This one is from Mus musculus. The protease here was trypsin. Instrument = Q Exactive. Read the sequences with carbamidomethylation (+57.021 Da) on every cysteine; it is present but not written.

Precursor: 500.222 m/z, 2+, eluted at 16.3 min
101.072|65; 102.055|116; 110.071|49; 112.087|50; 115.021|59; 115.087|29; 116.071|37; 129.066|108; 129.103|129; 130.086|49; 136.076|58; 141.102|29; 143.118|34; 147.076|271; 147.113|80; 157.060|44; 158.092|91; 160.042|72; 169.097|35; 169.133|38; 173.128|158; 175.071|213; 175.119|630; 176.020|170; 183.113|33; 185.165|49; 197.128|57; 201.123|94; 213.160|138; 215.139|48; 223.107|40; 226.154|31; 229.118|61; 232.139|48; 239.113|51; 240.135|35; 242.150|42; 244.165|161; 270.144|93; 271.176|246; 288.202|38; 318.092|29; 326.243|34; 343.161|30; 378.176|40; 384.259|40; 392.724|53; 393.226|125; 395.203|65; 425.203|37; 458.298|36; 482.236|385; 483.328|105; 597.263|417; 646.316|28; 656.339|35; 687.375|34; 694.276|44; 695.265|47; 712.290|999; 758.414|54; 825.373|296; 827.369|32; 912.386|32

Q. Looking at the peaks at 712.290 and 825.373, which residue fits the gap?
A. Measured gap 113.083 versus residue mass 113.084: a match to leucine or isoleucine (L/I).

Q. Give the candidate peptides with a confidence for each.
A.
1. SSIDDSYGR	99%

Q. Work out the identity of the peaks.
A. [(175.119, "y1"), (232.139, "y2"), (395.203, "y3"), (482.236, "y4"), (597.263, "y5"), (712.290, "y6"), (825.373, "y7"), (175.071, "b2"), (158.092, "y1-NH3"), (378.176, "y3-NH3"), (694.276, "y6-H2O"), (695.265, "y6-NH3"), (157.060, "b2-H2O"), (270.144, "b3-H2O"), (147.076, "a2"), (173.128, "internal SI-CO"), (183.113, "internal SI-H2O"), (201.123, "internal SI"), (229.118, "internal ID"), (318.092, "internal DDS"), (112.087, "immonium R-NH3"), (136.076, "immonium Y")]

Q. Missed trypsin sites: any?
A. None were missed.